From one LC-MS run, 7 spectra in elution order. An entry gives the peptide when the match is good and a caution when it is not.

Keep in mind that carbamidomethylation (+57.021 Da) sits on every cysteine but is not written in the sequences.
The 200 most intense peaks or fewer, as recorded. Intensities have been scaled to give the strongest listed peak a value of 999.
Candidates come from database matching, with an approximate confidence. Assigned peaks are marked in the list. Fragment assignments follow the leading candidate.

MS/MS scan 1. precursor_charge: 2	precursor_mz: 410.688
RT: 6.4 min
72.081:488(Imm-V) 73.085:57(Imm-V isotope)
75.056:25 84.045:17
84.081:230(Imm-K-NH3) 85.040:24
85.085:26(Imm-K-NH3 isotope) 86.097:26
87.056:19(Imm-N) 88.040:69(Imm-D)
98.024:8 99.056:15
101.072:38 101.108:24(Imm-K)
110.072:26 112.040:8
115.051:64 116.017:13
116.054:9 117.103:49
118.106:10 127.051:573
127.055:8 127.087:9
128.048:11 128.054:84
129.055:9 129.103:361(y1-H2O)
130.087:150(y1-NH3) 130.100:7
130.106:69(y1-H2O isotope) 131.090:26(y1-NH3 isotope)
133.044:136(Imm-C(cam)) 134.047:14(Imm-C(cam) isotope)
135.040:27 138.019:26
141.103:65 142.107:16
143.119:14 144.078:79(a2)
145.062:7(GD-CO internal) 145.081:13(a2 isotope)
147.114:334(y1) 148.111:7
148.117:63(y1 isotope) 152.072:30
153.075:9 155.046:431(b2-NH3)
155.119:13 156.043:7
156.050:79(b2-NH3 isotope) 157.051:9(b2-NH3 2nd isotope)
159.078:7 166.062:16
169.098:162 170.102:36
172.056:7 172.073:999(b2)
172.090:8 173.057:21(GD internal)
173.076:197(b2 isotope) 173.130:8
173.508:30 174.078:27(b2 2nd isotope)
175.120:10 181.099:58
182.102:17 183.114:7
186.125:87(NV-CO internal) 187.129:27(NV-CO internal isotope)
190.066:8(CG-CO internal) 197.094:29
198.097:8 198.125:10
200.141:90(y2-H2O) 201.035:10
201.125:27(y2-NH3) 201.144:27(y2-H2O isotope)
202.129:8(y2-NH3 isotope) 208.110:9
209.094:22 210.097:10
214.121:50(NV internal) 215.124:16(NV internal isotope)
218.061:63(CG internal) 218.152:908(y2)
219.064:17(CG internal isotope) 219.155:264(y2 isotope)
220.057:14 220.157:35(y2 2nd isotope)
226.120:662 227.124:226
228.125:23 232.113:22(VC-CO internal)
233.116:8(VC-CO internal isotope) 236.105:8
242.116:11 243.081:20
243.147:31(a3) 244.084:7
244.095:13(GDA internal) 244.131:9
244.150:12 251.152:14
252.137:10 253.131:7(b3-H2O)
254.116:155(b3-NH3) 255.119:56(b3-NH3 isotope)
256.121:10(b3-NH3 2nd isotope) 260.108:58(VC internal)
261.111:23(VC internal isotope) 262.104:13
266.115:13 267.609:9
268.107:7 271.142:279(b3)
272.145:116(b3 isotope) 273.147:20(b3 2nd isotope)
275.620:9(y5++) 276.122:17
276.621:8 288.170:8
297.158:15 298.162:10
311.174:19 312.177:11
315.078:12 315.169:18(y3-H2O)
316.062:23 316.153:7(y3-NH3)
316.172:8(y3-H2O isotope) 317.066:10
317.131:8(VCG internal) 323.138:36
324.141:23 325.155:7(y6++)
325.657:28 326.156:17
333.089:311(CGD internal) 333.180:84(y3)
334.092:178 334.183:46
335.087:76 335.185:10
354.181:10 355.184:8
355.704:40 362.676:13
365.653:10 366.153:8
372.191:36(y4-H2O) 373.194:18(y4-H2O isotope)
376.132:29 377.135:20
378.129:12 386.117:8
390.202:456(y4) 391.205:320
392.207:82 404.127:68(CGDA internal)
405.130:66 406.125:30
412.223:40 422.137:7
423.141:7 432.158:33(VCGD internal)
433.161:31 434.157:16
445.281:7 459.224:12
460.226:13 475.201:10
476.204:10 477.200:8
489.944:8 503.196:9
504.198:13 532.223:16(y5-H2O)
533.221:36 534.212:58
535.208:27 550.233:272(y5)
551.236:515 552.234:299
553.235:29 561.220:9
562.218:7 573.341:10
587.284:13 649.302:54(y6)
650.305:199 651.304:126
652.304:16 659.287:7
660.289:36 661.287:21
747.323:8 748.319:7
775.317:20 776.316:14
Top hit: GNVCGDAK
Confidence: 0.99
PTMs: only the fixed ones
Theoretical neutral mass: 819.3545 Da
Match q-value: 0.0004

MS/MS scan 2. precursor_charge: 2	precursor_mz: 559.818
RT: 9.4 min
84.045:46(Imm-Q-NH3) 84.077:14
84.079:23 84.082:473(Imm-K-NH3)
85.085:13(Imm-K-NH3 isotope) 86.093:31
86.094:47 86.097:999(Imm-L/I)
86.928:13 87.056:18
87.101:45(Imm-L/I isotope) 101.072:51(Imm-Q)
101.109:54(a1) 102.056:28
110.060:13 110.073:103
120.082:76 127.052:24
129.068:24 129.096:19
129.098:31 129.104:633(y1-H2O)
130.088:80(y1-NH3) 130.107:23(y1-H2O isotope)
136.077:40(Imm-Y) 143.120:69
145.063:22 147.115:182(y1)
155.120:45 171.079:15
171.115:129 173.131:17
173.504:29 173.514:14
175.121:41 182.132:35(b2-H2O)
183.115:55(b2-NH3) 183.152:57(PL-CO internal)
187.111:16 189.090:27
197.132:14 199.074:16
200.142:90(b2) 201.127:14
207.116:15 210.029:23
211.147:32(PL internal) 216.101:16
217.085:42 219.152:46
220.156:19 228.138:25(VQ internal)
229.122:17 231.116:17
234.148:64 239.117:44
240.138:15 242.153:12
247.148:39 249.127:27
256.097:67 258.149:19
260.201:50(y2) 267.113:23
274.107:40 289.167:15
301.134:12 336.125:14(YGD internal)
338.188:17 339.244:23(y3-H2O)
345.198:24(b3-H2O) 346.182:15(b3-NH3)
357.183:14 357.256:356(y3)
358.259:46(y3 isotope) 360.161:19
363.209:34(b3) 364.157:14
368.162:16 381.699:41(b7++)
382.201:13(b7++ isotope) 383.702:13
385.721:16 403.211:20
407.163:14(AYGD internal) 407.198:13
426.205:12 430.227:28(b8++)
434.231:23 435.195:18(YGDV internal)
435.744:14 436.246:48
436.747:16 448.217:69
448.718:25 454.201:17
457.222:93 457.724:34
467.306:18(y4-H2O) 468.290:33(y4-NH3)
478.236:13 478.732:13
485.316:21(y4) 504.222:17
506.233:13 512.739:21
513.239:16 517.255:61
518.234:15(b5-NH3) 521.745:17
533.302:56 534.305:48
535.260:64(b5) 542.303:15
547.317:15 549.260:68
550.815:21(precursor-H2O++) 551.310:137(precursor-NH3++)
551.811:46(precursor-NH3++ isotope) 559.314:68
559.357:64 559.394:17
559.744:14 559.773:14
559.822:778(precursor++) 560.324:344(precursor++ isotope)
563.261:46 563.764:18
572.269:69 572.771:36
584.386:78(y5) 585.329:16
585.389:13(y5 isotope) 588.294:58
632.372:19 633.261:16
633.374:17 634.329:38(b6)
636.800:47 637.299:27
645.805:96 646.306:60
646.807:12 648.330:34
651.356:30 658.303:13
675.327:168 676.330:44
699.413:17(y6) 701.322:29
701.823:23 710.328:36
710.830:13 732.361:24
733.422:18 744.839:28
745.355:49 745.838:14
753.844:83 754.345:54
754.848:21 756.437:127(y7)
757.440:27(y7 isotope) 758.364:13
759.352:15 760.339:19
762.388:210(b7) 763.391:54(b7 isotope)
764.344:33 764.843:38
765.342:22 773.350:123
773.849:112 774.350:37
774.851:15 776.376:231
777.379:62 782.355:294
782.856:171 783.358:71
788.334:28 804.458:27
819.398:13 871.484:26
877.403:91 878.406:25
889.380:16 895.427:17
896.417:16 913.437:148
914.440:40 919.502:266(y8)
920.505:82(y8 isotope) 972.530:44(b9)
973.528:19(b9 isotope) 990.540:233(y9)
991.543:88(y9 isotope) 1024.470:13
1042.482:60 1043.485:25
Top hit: KAYGDVQPLK
Confidence: 0.99
PTMs: none
Theoretical neutral mass: 1117.6132 Da
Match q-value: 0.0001
Likely interfering peptide: AGLDNVDAESK/2 at m/z 559.77, with 129.07 b2 | 234.15 y2 | 242.15 b3 | 357.18 b4 | 434.23 y4 | 549.26 y5 | 648.33 y6 | 877.40 y8

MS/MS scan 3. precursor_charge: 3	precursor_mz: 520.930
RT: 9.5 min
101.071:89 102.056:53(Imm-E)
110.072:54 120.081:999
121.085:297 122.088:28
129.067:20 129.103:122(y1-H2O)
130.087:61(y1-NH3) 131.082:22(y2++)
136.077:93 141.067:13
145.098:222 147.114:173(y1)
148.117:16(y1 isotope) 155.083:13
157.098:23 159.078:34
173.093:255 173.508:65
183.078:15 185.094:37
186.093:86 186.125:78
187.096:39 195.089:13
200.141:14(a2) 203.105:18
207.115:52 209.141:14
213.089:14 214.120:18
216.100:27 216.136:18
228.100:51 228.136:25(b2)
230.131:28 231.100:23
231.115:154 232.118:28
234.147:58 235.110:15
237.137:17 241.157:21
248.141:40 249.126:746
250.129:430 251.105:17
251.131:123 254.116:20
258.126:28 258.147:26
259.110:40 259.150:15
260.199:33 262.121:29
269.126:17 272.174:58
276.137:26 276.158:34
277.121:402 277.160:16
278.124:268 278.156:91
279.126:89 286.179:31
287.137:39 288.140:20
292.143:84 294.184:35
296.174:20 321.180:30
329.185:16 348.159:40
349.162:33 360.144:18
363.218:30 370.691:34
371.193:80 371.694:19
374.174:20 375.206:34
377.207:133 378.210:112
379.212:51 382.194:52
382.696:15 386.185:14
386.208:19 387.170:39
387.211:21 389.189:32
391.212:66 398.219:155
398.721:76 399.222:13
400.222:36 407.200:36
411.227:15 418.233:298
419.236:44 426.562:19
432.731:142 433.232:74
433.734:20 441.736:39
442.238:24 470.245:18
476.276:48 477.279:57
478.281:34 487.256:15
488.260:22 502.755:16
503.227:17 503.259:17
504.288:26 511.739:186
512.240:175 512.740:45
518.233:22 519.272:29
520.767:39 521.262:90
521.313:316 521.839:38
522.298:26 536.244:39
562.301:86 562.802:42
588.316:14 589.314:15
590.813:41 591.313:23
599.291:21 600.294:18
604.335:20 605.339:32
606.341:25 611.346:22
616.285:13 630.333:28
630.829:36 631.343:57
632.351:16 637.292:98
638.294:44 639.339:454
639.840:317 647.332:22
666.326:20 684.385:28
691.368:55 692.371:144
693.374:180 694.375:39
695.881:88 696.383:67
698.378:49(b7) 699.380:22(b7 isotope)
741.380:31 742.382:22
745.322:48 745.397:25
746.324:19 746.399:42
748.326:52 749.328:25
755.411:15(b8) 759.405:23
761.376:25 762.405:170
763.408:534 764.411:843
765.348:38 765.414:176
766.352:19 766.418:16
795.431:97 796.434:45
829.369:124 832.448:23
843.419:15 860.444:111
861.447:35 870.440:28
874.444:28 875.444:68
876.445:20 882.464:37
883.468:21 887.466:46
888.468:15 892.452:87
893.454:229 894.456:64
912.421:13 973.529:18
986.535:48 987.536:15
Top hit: NILNVSGGTWEENK
Confidence: 0.60
Next best: another sequence or form (0.40)

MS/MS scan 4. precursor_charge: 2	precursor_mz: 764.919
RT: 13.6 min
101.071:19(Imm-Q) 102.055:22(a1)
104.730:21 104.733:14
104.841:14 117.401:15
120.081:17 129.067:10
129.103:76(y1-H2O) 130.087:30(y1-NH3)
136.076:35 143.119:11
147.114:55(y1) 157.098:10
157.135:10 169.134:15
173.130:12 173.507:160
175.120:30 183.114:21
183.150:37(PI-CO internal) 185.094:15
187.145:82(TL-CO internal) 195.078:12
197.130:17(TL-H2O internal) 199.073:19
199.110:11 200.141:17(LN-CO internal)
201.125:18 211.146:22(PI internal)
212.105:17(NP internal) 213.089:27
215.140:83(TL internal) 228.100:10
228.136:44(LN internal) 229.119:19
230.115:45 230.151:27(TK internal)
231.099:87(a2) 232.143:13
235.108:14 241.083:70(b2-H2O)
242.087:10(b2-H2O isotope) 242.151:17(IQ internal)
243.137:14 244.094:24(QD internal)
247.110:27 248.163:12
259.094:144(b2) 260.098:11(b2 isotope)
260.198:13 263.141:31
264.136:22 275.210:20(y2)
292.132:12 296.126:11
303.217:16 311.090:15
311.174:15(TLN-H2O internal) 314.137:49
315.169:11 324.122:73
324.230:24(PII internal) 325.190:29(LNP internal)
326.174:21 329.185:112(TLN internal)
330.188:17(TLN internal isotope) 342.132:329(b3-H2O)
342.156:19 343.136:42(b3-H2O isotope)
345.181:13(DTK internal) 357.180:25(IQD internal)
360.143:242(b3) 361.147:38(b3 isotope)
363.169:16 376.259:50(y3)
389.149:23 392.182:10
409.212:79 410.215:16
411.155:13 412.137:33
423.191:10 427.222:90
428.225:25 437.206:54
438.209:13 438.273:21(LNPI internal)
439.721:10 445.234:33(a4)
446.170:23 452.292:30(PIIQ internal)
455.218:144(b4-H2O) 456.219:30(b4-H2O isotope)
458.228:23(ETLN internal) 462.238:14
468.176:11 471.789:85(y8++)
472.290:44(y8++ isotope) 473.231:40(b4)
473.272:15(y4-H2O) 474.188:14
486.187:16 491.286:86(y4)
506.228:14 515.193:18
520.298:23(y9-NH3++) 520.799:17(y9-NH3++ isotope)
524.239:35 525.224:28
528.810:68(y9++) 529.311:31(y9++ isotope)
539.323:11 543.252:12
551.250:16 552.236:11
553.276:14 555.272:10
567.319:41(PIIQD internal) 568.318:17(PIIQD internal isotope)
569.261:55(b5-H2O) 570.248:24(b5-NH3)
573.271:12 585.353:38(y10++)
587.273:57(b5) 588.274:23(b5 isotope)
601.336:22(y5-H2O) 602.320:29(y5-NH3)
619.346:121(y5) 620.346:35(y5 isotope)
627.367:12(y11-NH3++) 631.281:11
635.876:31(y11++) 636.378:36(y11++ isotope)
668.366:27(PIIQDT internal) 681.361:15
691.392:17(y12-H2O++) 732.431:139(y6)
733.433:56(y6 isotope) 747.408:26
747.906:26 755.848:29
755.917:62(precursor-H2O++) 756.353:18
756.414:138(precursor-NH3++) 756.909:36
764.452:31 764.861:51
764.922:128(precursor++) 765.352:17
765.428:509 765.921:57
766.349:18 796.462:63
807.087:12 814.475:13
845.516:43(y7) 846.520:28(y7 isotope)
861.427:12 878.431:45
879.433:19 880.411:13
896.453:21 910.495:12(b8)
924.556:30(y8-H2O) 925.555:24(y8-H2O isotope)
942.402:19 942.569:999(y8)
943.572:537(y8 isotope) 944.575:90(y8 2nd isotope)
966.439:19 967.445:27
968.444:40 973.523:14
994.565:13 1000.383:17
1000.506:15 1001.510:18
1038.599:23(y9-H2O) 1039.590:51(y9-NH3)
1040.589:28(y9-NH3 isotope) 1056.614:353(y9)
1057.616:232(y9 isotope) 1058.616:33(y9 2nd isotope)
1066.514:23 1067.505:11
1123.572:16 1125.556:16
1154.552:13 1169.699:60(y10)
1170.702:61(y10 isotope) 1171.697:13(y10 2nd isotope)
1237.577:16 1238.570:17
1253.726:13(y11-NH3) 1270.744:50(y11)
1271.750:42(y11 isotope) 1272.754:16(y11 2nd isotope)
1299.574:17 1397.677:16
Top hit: EETLNPIIQDTKK
Confidence: 0.99
PTMs: none
Theoretical neutral mass: 1527.8144 Da
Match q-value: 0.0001

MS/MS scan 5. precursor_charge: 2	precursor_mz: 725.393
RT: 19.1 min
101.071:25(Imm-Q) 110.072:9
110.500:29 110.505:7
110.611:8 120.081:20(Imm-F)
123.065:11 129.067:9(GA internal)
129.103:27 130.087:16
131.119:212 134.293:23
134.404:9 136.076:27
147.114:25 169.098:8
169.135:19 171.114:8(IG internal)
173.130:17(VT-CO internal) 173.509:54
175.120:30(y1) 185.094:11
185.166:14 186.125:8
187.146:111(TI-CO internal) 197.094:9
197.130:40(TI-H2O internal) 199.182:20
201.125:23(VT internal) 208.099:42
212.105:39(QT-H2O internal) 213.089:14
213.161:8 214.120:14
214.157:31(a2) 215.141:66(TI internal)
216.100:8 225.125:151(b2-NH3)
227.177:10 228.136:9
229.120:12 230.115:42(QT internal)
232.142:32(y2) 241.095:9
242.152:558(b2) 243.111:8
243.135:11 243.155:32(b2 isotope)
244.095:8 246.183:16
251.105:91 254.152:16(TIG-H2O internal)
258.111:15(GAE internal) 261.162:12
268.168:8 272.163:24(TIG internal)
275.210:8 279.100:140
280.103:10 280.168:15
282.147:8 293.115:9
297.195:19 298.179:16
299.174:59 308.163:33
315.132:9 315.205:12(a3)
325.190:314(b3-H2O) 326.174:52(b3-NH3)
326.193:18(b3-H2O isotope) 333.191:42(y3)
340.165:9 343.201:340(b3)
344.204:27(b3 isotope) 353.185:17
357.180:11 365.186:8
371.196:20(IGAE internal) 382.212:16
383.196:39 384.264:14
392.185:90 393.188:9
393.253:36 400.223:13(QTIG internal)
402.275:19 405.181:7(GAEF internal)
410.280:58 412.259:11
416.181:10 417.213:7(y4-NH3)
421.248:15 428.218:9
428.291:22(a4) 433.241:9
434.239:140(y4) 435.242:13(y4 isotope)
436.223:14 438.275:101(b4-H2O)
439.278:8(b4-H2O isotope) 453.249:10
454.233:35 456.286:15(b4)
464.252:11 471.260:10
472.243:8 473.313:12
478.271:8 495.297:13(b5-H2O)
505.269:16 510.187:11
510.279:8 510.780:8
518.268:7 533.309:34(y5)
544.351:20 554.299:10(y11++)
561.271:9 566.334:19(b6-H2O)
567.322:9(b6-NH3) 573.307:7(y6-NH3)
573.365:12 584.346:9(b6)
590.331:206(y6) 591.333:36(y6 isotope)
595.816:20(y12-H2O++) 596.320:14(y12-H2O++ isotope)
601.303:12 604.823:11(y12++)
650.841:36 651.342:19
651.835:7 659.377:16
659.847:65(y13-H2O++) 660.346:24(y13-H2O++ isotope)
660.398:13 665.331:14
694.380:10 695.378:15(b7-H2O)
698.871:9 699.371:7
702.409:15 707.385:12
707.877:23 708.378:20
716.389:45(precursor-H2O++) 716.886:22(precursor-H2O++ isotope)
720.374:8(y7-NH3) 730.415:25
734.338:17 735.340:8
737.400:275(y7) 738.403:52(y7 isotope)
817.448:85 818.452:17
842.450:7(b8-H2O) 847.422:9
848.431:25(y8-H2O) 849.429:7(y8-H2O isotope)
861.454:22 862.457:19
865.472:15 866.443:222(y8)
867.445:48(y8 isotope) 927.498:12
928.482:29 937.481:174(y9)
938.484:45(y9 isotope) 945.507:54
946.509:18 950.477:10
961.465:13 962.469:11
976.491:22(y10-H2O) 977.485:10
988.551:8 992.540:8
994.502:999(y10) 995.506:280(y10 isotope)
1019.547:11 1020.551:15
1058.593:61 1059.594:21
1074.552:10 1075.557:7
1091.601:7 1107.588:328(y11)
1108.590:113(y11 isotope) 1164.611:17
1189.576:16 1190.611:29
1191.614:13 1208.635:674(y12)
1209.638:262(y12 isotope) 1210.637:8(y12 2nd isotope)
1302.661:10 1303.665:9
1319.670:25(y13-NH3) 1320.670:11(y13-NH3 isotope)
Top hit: LQTIGAEFGVTTGR
Confidence: 0.99
PTMs: none
Theoretical neutral mass: 1448.7623 Da
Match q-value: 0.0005

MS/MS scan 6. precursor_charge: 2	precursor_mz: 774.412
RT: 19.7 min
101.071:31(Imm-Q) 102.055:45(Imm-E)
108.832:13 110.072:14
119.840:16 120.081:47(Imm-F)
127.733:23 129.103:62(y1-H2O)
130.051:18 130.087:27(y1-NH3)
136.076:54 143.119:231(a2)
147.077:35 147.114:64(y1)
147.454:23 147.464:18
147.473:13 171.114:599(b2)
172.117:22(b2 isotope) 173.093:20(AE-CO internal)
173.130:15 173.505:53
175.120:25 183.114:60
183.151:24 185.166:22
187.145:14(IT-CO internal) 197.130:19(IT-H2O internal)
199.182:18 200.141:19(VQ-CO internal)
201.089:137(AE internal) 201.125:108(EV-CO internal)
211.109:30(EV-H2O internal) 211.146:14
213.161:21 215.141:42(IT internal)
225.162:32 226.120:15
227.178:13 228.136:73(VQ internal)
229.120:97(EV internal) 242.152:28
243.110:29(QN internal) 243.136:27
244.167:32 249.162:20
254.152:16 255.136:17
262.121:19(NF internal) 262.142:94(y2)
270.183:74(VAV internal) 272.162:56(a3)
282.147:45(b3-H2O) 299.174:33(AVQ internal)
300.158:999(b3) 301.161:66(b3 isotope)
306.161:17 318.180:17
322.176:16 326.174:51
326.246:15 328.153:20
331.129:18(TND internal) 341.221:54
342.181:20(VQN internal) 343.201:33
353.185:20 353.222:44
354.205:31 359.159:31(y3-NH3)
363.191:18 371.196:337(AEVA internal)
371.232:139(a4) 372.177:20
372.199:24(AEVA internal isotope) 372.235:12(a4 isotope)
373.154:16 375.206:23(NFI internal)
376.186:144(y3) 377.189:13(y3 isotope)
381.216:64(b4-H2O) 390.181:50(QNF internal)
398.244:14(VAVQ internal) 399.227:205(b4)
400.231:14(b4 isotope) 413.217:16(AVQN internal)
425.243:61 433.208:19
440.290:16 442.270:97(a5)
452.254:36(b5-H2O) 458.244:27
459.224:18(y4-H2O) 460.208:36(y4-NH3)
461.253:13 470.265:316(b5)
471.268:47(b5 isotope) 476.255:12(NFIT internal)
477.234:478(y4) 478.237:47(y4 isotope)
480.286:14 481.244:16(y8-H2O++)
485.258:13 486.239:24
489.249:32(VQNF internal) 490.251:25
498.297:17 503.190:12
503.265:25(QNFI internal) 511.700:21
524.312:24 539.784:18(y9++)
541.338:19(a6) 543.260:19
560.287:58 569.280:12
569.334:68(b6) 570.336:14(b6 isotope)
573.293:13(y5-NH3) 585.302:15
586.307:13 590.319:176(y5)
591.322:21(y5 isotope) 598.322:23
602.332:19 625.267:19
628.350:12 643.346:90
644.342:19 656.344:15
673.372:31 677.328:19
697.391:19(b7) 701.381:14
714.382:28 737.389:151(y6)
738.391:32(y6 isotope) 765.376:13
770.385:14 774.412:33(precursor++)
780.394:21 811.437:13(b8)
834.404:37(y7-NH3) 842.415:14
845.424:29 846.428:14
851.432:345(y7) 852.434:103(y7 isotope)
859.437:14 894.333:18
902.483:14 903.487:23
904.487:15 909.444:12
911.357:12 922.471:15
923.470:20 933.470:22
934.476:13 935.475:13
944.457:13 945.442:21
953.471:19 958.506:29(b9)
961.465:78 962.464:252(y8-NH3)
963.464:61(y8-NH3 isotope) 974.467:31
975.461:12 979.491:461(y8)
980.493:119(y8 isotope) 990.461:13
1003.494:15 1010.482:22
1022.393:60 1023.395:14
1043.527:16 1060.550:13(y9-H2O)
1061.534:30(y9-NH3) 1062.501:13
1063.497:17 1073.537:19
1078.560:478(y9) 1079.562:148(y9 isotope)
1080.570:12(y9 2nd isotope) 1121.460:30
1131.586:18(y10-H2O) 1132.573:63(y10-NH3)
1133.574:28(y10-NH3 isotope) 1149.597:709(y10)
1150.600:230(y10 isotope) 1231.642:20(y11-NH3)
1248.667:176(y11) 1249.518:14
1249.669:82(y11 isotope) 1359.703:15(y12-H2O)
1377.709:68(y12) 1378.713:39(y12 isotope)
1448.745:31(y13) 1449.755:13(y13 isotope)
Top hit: VAEVAVQNFITNDK
Confidence: 0.99
PTMs: none
Theoretical neutral mass: 1546.7991 Da
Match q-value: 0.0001

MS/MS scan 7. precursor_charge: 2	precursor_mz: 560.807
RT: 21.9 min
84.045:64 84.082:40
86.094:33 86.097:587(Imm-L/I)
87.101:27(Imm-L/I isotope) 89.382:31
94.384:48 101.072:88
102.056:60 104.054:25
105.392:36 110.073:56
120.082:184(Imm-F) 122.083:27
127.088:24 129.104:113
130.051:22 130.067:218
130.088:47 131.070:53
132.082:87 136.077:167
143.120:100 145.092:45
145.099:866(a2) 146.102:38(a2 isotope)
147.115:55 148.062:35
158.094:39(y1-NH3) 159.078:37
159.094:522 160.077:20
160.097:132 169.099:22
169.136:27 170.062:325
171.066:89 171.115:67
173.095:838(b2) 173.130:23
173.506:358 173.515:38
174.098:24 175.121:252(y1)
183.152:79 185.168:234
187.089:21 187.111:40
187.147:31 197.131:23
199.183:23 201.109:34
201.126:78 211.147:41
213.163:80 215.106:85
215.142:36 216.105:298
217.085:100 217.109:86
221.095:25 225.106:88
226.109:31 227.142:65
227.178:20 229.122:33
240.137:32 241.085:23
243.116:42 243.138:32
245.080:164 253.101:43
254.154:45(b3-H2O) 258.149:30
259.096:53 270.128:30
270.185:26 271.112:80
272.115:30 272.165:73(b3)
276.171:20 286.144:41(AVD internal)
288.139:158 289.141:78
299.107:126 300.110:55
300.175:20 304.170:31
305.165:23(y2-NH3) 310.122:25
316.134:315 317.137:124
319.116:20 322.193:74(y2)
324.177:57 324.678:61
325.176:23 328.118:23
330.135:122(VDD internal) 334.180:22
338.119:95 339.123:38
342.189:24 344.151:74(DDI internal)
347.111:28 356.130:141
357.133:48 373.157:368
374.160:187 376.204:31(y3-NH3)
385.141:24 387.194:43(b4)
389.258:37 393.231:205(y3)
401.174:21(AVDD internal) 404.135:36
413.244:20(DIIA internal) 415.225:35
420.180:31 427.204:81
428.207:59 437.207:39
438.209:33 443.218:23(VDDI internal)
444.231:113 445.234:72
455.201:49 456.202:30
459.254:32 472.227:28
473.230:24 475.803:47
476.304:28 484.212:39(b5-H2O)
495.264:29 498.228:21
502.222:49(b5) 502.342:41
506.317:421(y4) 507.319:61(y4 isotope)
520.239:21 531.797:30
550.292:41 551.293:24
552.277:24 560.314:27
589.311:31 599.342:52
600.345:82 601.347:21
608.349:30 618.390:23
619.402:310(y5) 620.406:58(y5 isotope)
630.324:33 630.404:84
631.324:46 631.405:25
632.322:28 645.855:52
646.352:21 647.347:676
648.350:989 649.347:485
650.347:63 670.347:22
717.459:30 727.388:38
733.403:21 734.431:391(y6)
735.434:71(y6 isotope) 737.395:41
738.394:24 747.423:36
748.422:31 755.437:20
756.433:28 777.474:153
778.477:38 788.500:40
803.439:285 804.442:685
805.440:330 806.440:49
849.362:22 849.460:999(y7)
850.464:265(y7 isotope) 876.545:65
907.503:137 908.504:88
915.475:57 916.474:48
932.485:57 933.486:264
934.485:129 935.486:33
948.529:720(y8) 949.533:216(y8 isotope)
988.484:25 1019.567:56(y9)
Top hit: TAVDDIIAFR
Confidence: 0.99
PTMs: none
Theoretical neutral mass: 1119.5924 Da
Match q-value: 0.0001
Likely interfering peptide: WEGVPIMMR/2 at m/z 559.78, with 316.13 b2 | 373.16 b3 | 437.21 y3 | 472.23 b4 | 550.29 y4 | 647.35 y5 | 803.44 y7 | 932.49 y8

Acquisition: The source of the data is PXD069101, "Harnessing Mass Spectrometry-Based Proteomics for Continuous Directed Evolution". Sample source (organism): Saccharomyces cerevisiae. Yeast OrthoRep populations carrying the Arabidopsis methionine synthases AtMS1 or AtMS2 were continuously evolved under rising selenomethionine in methionine-free medium. Label-free untargeted proteomics compared evolved with unevolved (starter) populations of each enzyme to assess target enzyme abundance and host methionine metabolic adaptation. Conditions of this sample: method: nano C18 LC, Orbitrap Fusion DDA, label-free. Protein cleavage by trypsin. The technique used to fragment the peptides was HCD.